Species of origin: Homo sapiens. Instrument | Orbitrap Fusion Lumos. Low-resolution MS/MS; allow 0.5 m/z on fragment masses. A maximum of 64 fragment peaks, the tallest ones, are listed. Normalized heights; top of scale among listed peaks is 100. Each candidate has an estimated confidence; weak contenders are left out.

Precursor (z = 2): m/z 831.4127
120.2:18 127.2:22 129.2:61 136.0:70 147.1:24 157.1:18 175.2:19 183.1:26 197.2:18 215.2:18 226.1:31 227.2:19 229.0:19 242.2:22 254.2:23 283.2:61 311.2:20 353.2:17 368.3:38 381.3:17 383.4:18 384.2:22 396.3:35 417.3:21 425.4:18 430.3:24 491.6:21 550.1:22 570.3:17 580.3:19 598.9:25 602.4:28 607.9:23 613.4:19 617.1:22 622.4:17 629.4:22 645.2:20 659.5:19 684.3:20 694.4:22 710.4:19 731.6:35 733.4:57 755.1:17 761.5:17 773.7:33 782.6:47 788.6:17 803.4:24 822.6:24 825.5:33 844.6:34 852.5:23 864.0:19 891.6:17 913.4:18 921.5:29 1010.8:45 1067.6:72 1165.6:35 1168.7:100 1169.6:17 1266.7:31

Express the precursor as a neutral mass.
1660.811 Da, the result of (m/z minus 1.00728) times 2.

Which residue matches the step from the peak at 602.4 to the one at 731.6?
The match is glutamate (E): gap 129.2, residue mass 129.0.

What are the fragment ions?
{"147.1": "y1", "430.3": "y4", "602.4": "y6", "731.6": "y7", "844.6": "y8", "1165.6": "y11", "1266.7": "y12", "283.2": "b3", "396.3": "b4", "129.2": "y1-18", "242.2": "y2-18", "1010.8": "y10-98", "1067.6": "y11-98", "1168.7": "y12-98", "127.2": "a2", "368.3": "a4", "913.4": "b9-18 or y9-98", "782.6": "prec-98(2+)", "822.6": "prec-18(2+)", "1169.6": "y12-98 iso1"}

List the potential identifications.
GPQITGPS[+79.9663]LEGDLGLK
Match probability: 99%

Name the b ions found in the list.
b3 and b4.

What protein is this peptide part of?
Neuroblast differentiation-associated protein AHNAK (AHNAK, Q09666), residues 372 to 387.

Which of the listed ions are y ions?
y1, y4, y6, y7, y8, y11 and y12.

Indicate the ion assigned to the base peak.
The annotation at m/z 1168.7 is y12-98, which stands for the last 12 residues (TGPSLEGDLGLK), charge 1+ after loss of phosphoric acid.